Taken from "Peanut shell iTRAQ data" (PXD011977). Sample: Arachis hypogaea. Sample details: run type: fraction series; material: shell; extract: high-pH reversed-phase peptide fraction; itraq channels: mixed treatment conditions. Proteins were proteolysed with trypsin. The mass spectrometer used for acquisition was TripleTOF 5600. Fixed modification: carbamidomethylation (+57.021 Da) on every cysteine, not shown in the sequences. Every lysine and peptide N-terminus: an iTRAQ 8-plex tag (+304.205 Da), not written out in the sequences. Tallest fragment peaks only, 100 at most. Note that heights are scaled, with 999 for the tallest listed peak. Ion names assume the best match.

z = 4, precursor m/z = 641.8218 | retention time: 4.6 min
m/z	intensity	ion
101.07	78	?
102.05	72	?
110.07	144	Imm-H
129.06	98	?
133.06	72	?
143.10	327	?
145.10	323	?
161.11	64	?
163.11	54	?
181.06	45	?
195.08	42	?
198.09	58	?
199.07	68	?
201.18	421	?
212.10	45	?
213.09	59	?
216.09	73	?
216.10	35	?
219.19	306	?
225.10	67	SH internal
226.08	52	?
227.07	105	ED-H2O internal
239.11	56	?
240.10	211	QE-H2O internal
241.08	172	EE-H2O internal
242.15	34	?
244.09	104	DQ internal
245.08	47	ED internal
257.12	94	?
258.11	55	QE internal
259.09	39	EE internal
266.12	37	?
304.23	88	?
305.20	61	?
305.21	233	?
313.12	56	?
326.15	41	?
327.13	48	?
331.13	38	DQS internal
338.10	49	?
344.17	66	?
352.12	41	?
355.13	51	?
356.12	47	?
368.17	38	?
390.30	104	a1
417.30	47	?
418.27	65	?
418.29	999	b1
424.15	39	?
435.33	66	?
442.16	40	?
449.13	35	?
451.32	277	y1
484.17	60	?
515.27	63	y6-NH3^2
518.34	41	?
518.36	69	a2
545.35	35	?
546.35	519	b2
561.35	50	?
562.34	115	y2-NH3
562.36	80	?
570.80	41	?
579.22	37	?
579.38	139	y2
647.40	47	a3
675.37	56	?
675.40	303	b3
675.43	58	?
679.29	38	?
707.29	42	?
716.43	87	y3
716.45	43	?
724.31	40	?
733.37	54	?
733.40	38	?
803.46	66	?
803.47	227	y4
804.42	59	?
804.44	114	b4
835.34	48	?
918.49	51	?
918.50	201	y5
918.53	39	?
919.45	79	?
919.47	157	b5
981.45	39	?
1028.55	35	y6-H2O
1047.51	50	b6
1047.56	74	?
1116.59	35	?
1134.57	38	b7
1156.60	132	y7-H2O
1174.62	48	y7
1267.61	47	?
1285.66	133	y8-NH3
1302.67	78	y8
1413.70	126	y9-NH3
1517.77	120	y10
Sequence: LQEEDQSQQQQDSHQK, probability 0.99
Chemical formula: C91[13C]14H170N32[15N]2O40; Calculated mass: 2563.2724 Da; Error: -5.6 ppm; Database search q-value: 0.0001; Residues whose order the peaks leave open: none